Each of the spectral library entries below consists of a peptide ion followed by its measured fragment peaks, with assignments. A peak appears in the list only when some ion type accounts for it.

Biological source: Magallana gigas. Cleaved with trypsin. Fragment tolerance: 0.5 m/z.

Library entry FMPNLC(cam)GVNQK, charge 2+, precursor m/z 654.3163
515.4 (999) (y9(2+))
1029.5 (140) (y9)
1030.5 (43) (y9 13C)
705.5 (33) (y6)
919.4 (29) (b8)
251.2 (24) (a2)
389.4 (22) (y3)
545.3 (20) (y5)
920.5 (10) (b8 13C)
Conf.: 0.99

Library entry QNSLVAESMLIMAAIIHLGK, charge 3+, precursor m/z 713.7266
799.6 (999) (y15(2+))
849.1 (529) (y16(2+))
949.2 (211) (y18(2+))
764.1 (132) (y14(2+))
953.5 (99) (y9)
699.7 (93) (y13(2+))
525.3 (92) (b5-NH3)
426.3 (91) (b4-NH3)
585.0 (90) (b11-H2O(2+))
822.6 (89) (y8)
903.2 (81) (b17-H2O(2+))
751.5 (78) (y7)
680.5 (70) (y6)
567.4 (66) (y5)
454.3 (54) (y4)
823.4 (40) (y8 13C)
752.5 (40) (y7 13C)
954.6 (39) (y9 13C)
1066.6 (38) (y10)
724.4 (38) (b7-H2O)
313.2 (30) (b3-NH3)
681.5 (21) (y6 13C)
455.3 (21) (y4 13C)
1067.6 (21) (y10 13C)
526.3 (18) (b5-NH3 13C)
Conf.: 0.99

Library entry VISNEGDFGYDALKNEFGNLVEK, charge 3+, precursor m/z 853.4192
1173.8 (999) (y21(2+))
1008.7 (356) (y18(2+))
922.7 (111) (y16(2+))
783.0 (98) (y21(3+))
1073.2 (69) (y19(2+))
806.4 (31) (y7)
980.2 (29) (y17(2+))
543.3 (28) (b5)
681.5 (25) (y12(2+))
1049.5 (22) (y9)
526.3 (20) (b5-NH3)
807.6 (15) (y7 13C)
Conf.: 0.99

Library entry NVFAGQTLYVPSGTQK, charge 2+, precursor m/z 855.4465
617.3 (999) (y6 or b6)
1093.5 (497) (y10)
1094.5 (291) (y10 13C)
716.4 (252) (y7)
846.6 (239) (prec-H2O(2+))
879.4 (227) (y8)
1076.5 (199) (b10-NH3)
880.5 (146) (y8 13C)
1075.5 (143) (b10-H2O)
994.5 (123) (b9)
992.5 (100) (y9)
748.8 (95) (y14(2+))
717.4 (93) (y7 13C)
831.4 (79) (b8)
814.5 (69) (b8-NH3)
1278.6 (65) (y12)
1077.5 (64) (b10-NH3 13C)
977.4 (60) (b9-NH3)
813.5 (59) (b8-H2O)
995.4 (52) (b9 13C)
1279.6 (46) (y12 13C)
993.5 (46) (y9 13C)
976.5 (43) (b9-H2O)
1349.7 (38) (y13)
832.5 (36) (b8 13C)
361.3 (29) (b3)
815.5 (28) (b8-NH3 13C)
1350.7 (28) (y13 13C)
978.5 (26) (b9-NH3 13C)
432.3 (25) (b4)
803.4 (24) (a8)
701.4 (24) (b7-NH3)
700.3 (22) (b7-H2O)
690.3 (22) (a7)
1496.8 (22) (y14)
1497.7 (18) (y14 13C)
Conf.: 0.99

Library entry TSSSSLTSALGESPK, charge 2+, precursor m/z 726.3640
717.5 (999) (prec-H2O(2+))
889.5 (286) (y9)
664.4 (202) (b7)
517.2 (159) (y5)
788.4 (153) (y8)
890.4 (148) (y9 13C)
331.3 (127) (y3)
630.3 (117) (y6)
1002.5 (112) (y10)
701.4 (99) (y7)
665.3 (94) (b7 13C)
1121.5 (85) (b12)
789.4 (83) (y8 13C)
563.3 (63) (b6)
518.2 (58) (y5 13C)
1103.6 (58) (b12-H2O)
935.5 (58) (b10)
631.3 (57) (y6 13C)
1003.5 (54) (y10 13C)
822.4 (49) (b9)
917.5 (48) (b10-H2O)
646.3 (46) (b7-H2O)
1089.5 (45) (y11)
1208.5 (43) (b13)
460.3 (43) (y4)
Conf.: 0.99

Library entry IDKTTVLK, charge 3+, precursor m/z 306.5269
403.0 (999) (y7(2+))
300.7 (297) (prec-H2O(3+))
345.4 (91) (y6(2+))
260.3 (58) (y2)
359.4 (35) (y3)
229.4 (27) (b2)
280.3 (24) (b5(2+))
Conf.: 0.99